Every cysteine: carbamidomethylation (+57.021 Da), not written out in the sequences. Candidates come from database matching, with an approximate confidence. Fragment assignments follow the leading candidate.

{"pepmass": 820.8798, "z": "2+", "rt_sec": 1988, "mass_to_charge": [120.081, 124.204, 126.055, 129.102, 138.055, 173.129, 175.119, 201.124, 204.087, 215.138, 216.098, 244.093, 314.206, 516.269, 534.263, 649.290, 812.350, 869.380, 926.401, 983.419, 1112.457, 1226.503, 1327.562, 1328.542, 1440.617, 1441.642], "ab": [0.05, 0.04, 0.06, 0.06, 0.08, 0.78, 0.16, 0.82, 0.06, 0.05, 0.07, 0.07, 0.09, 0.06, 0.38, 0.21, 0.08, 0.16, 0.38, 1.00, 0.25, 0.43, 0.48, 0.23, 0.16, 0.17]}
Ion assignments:
  173.13 a2
  175.12 y1
  201.12 b2
  215.14 int. LT
  216.10 int. TN
  244.09 int. NE
  314.21 b3
  534.26 y5
  649.29 y6
  812.35 y7
  869.38 y8
  926.40 y9
  983.42 y10
  1112.46 y11
  1226.50 y12
  1327.56 y13
  1440.62 y14
Shortlist:
1. TVLTNEGGGYDSNTGR [confident]
PTMs: none
Chemical formula: C66H105N21O28
Monoisotopic mass: 1639.7438 Da
Share of listed intensity explained: 87%
From protein: C1q domain-containing protein (DPMN_144285, A0A9D4GEL6)
Precursor neutral mass: 1639.745 Da

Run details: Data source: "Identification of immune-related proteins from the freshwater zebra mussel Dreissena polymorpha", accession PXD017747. Species sampled: Dreissena polymorpha. Cleavage enzyme: trypsin. Tandem mass spectra were obtained on Q Exactive HF.